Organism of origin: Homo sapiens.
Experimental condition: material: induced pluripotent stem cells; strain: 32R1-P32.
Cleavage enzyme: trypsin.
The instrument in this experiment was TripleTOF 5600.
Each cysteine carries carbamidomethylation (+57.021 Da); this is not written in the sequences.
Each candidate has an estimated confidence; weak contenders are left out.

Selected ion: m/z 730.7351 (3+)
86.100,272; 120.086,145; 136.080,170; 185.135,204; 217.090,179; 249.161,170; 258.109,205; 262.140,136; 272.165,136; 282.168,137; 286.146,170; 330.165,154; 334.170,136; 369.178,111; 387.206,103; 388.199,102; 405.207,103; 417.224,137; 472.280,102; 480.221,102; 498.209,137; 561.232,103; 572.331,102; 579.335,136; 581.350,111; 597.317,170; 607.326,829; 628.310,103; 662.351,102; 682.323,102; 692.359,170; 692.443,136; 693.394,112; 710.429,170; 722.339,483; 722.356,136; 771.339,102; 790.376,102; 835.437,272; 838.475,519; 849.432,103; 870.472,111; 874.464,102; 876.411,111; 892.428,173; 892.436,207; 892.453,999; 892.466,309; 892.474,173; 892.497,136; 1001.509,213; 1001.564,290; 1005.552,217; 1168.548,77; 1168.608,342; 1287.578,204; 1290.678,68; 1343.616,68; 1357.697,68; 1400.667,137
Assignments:
- y5, 607.326
- y6, 722.356
- y7, 835.437
- y8, 892.453
- y9, 1005.552
- y10, 1168.608
- b5, 581.350
- int(WLS), 387.206
- int(PLWLSL), 710.429
- immonium Y, 136.080
Peptide: ALPLWLSLQYLGLDGFVER
Reliability: probable
PTMs: none
Calculated mass: 2189.1885 Da
Precursor mass error: -2.3 ppm
Backbone bonds with an ion: 7 of 18
Precursor neutral mass: 2189.183 Da
Order not fixed by the main ion series: A1-W5, L6-Q9, G15-R19